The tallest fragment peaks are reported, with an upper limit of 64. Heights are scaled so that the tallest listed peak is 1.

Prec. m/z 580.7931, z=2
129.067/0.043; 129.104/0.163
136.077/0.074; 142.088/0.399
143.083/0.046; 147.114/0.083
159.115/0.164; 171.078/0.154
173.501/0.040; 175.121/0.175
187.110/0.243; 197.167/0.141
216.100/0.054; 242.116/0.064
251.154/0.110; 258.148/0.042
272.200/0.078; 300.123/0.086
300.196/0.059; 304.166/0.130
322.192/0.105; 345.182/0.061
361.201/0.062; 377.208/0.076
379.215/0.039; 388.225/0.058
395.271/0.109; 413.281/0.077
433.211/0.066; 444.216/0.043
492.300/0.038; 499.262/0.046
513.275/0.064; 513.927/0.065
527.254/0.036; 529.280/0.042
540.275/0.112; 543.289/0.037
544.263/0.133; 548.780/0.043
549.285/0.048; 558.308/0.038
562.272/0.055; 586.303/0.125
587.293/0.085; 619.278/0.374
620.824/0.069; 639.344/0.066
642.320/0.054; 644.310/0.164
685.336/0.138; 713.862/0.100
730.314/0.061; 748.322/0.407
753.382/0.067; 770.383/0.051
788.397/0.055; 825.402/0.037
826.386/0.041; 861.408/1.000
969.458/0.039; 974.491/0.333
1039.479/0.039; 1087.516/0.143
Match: K(cm)LLEGEEER, 75%
Observed mass: 1159.572 Da
Explained peaks: 159.115 is a1, 175.121 is y1, 272.200 is a2, 300.196 is b2, 304.166 is y2, 395.271 is b3-H2O, 413.281 is b3, 433.211 is y3, 619.278 is y5, 730.314 is y6-H2O, 748.322 is y6, 861.408 is y7, 969.458 is b8-NH3, 974.491 is y8

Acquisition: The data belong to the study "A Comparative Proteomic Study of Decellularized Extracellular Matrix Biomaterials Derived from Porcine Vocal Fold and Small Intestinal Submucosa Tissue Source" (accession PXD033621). The sample originates from Sus scrofa. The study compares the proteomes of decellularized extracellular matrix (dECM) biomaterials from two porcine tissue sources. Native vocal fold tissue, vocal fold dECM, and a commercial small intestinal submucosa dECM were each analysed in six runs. Sample conditions: material: small intestinal submucosa; treatment: decellularized (commercial). Proteins were digested with trypsin. Instrument: Orbitrap Fusion.